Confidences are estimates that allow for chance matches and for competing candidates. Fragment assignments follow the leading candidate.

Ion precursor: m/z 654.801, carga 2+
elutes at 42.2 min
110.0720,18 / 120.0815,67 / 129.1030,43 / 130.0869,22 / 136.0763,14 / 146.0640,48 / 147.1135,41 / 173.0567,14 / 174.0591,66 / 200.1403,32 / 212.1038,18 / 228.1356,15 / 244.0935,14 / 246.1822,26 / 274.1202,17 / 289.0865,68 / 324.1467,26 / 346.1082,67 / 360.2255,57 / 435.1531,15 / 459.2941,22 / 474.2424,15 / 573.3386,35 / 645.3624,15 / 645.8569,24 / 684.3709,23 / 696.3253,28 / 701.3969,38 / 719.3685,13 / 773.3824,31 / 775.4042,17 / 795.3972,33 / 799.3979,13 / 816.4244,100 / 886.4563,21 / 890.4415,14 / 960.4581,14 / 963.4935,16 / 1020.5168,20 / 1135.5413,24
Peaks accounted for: 147.1135 -> y1 +K | 246.1822 -> y2 +V | 360.2255 -> y3 +N | 459.2941 -> y4 +V | 573.3386 -> y5 +N | 701.3969 -> y6 +Q | 816.4244 -> y7 +D | 963.4935 -> y8 +F | 1020.5168 -> y9 +G | 1135.5413 -> y10 +D | 174.0591 -> b1 +(+42.01)-M | 289.0865 -> b2 +D | 346.1082 -> b3 +G | 129.1030 -> y1-H2O | 130.0869 -> y1-NH3 | 684.3709 -> y6-NH3 | 799.3979 -> y7-NH3 | 146.0640 -> a1 | 173.0567 -> DG internal | 244.0935 -> DQ internal | 435.1531 -> DGFD internal | 120.0815 -> imm. F
Possible peptides:
1. (+42.01)-MDGFDQNVNVK, firm
Mods: acetylation on the N-terminus | Explained intensity: 70% | Backbone bonds with an ion: 10 of 10 | Protein's organism: Homo sapiens | Neutral mass: 1307.587 Da

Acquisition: Organism(s): Homo sapiens. For these spectra the fragmentation method was HCD.